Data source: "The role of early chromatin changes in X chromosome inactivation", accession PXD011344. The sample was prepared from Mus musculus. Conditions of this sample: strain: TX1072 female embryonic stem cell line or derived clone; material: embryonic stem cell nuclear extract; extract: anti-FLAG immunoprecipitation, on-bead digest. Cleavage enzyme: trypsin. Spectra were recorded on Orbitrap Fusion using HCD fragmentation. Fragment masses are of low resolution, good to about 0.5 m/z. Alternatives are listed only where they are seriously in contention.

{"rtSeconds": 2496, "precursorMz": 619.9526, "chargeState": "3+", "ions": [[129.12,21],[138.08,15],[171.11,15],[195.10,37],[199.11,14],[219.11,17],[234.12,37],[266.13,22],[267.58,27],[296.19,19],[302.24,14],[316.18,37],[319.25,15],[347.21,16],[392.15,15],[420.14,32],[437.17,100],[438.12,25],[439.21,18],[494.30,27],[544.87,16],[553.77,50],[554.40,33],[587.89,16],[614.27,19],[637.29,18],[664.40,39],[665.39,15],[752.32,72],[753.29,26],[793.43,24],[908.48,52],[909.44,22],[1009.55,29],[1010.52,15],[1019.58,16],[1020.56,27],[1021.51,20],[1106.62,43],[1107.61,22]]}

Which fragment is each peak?
m/z 234.12: y2
m/z 347.21: y3
m/z 494.30: y4
m/z 664.40: y6
m/z 793.43: y7
m/z 908.48: y8
m/z 1009.55: y9
m/z 1106.62: y10
m/z 553.77: y10(2+)
m/z 195.10: b2
m/z 266.13: b3
m/z 437.17: b5
m/z 219.11: b5(2+)
m/z 267.58: b6(2+)
m/z 637.29: b7
m/z 319.25: b7(2+)
m/z 752.32: b8
m/z 129.12: y1-H2O
m/z 544.87: y10-H2O(2+)
m/z 420.14: b5-NH3
m/z 614.27: precursor-H2O(3+)
m/z 438.12: b5 iso1
m/z 665.39: y6 iso1
m/z 753.29: b8 iso1
m/z 909.44: y8 iso1
m/z 1010.52: y9 iso1
m/z 1107.61: y10 iso1

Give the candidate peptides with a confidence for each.
* GHAGNPCDPTDEGIFISK 0.99

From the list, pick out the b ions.
b2, b3, b5, b6, b7 and b8.

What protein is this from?
Protein scribble homolog (Scrib, Q80U72), residues 1107 to 1124.

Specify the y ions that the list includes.
y2, y3, y4, y6, y7, y8, y9 and y10.